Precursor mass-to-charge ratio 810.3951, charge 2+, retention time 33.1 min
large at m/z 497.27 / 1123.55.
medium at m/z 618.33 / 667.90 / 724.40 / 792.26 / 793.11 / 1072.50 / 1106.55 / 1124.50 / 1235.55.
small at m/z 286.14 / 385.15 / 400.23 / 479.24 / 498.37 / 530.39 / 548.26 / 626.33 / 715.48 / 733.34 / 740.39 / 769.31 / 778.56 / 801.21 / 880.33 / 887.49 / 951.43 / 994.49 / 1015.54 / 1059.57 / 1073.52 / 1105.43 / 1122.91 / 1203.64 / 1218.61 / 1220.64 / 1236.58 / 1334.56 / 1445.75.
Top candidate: ATLVYGQM[+15.9949]NEPPGAR
P(correct): 99%
Modifications: oxidation on M8 | Elemental formula: C69H110N20O23S | Theoretical neutral mass: 1618.7773 Da | Mass error: -1.0 ppm | Explained intensity: 88% | Bond coverage: 11 of 14 | Termini: one end was not made by the enzyme
Matched peaks:
* 497.27 = y5+
* 1123.55 = b10+
* 1072.50 = y10+
* 1235.55 = y11+
* 618.33 = y11++
* 1124.50 = b10+ isotope
* 667.90 = y12++
* 724.40 = y13++
* 1106.55 = b10-NH3+
* 887.49 = y8+
* 1105.43 = b10-H2O+
* 740.39 = y7+
* 1015.54 = y9+
* 1073.52 = y10+ isotope
* 548.26 = b5+
* 626.33 = y6+
* 385.15 = b4+
* 479.24 = y5-H2O+
* 1236.58 = y11+ isotope
* 994.49 = b9+
* 498.37 = y5+ isotope
* 1220.64 = b11+
* 1445.75 = b14+
* 400.23 = y4+
* 880.33 = b8+
* 530.39 = b5-H2O+
* 1203.64 = b11-NH3+
* 733.34 = b7+
* 1334.56 = y12+
* 1218.61 = y11-NH3+

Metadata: The peptides come from proteins digested with trypsin. Mass spectrometer LTQ Orbitrap Velos, fragmentation CID. Fragment m/z values are accurate only to about 0.5.